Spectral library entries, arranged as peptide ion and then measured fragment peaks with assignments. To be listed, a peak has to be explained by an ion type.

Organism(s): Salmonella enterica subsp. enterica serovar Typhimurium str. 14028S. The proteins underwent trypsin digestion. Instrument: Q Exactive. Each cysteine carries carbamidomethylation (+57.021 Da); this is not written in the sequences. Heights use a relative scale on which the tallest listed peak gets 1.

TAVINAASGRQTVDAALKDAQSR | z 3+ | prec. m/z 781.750
173.09 / 0.16 b2
230.11 / 0.13 internal-QT
272.16 / 0.19 b3
461.24 / 0.08 y4
480.27 / 0.03 y9^2
576.28 / 0.08 y5
704.37 / 0.08 y6
922.98 / 0.13 y18^2
980.00 / 0.16 y19^2
1036.54 / 0.06 y20^2
1074.55 / 0.05 y10
1702.89 / 0.25 y16
1773.92 / 0.29 y17
1959.00 / 1.00 y19
2072.07 / 0.42 y20
2343.22 / 0.96 precursor
Certainty: confident, 99%

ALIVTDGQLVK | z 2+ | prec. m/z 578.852
185.13 / 0.29 b2
298.21 / 0.24 b3
477.78 / 0.08 y9-18^2
544.35 / 0.11 y5
659.38 / 0.11 y6
760.42 / 1.00 y7
859.49 / 0.96 y8
972.57 / 0.56 y9
Certainty: confident, 99%

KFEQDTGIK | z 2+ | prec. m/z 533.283
84.08 / 0.48 imm K-17
86.10 / 0.09 imm L/I
101.11 / 0.04 a1
129.10 / 0.45 y1-18
130.09 / 0.06 y1-17
147.11 / 0.16 y1
248.18 / 0.02 a2
260.20 / 0.05 y2
276.17 / 0.04 b2
317.22 / 0.04 y3
418.27 / 0.20 y4
516.26 / 0.02 y5-17
631.27 / 0.04 b5-17
648.30 / 0.06 b5
661.35 / 0.07 y6
772.38 / 0.04 y7-18
790.39 / 0.27 y7
806.37 / 0.08 b7
919.45 / 0.09 b8
937.46 / 0.60 y8
1065.56 / 1.00 precursor
Certainty: confident, 99%

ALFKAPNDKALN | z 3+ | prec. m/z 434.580
120.08 / 0.24 imm F
133.06 / 0.19 y1
157.13 / 1.00 a2
185.13 / 0.23 b2
200.14 / 0.04 internal-KA
212.10 / 0.03 internal-PN
228.13 / 0.17 y2-18
229.12 / 0.02 y2-17
233.16 / 0.07 internal-LF-28
244.13 / 0.02 internal-DK
246.14 / 0.05 y2
261.16 / 0.02 internal-LF
276.17 / 0.35 internal-FK
317.18 / 0.02 y3
327.13 / 0.06 internal-PND
347.21 / 0.27 internal-FKA
398.17 / 0.05 internal-APND
421.72 / 0.03 y8^2
428.25 / 0.03 y4-17
442.28 / 0.03 b4-18
445.28 / 0.06 y4
455.22 / 0.15 internal-PNDK
460.29 / 0.07 b4
526.26 / 0.23 internal-PNDKA
531.33 / 0.03 b5
542.29 / 0.03 y5-18
550.79 / 0.05 y10-17^2
560.30 / 0.03 y5
611.35 / 0.03 b6-17
615.85 / 0.02 y11^2
639.35 / 0.20 internal-PNDKAL
674.34 / 0.06 y6
725.39 / 0.03 b7-17
753.38 / 0.03 y7-18
754.37 / 0.19 y7-17
771.40 / 0.90 y7
825.41 / 0.11 y8-17
842.44 / 0.61 y8
953.50 / 0.07 y9-17
957.55 / 0.05 a9
970.54 / 0.26 y9
985.54 / 0.09 b9
1117.60 / 0.38 y10
1230.67 / 0.04 y11
Certainty: confident, 99%